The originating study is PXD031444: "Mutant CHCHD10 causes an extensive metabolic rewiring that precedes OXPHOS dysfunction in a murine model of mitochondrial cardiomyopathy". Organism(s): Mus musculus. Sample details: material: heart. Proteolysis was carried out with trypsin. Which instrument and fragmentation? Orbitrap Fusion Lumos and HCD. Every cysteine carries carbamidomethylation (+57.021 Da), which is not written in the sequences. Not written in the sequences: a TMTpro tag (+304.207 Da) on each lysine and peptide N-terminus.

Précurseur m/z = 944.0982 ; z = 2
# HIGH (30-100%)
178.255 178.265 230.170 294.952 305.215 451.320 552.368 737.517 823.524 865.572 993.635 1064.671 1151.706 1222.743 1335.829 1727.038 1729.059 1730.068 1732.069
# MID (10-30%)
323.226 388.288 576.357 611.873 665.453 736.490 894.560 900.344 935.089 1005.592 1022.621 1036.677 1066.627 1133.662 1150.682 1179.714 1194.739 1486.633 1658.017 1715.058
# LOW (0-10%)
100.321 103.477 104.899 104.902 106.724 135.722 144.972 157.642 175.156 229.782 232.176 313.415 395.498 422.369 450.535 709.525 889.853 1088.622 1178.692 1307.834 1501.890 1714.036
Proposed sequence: KQQASAITK
How sure: 99%
Formula: C65[13C]21H150N16[15N]6O23
Precursor mass error: +2.5 ppm
Share of listed intensity explained: 51%
Cleavages seen: 8 of 8
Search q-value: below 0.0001
Protein match: Myozenin-2 (Myoz2, Q9JJW5)
Residues the ladder does not order: none
Peak assignments: b1 = 737.517 | y1 = 451.320 | y2 = 552.368 | b3 = 993.635 | b6 = 1222.743 | b4 = 1064.671 | b5 = 1151.706 | whole tag = 305.215 | b7 = 1335.829 | b2 = 865.572 | y5 = 823.524 | y6 = 894.560 | y8 = 1150.682 | y3 = 665.453 | y4 = 736.490 | y8-17 = 1133.662 | y7 = 1022.621 | b6(2+) = 611.873 | b5(2+) = 576.357 | a6 = 1194.739 | y7-17 = 1005.592 | parent-18(2+) = 935.089 | a4 = 1036.677 | a7 = 1307.834 | a1 = 709.525